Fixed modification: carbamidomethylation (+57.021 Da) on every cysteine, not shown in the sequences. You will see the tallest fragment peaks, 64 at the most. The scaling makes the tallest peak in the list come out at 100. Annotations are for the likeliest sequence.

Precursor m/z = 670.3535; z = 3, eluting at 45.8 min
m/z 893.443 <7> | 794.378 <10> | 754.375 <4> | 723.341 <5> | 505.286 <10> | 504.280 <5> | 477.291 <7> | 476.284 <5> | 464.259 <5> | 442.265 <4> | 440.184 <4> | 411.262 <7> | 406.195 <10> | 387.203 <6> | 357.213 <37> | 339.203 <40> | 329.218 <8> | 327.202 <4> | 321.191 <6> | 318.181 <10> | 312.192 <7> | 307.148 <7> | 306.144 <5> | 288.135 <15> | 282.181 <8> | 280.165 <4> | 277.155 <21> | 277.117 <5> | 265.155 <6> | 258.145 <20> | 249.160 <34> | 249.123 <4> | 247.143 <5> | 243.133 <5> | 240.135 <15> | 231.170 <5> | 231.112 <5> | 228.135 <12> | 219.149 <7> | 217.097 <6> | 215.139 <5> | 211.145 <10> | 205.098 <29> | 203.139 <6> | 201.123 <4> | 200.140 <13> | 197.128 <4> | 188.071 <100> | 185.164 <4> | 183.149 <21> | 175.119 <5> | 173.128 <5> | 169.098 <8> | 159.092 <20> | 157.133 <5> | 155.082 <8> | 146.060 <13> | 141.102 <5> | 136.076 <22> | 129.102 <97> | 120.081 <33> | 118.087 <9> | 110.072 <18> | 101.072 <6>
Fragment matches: y1 = 205.098; y2 = 318.181; b2 = 228.135; b3 = 327.202; b4 = 464.259; b7 = 723.341; b8 = 794.378; b9 = 893.443; b15++ = 754.375; a2 = 200.140; Q immonium = 101.072; H immonium = 110.072; W immonium = 159.092
Peptide call: NIVHGSDAVASAQKEIALW, strong
Mods: none | Formula: C89H141N25O28 | Theoretical neutral mass: 2008.0378 Da | Cleavages seen: 9 of 18 | Peptide ends: one end was not made by the enzyme

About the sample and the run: Organism of origin: Macrostomum lignano. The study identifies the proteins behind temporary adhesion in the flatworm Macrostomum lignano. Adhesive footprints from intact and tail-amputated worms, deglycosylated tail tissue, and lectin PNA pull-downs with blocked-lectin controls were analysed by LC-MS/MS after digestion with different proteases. Experimental condition: strain: DV1. The proteins had been digested by trypsin. MS/MS on Q Exactive, fragmentation by HCD.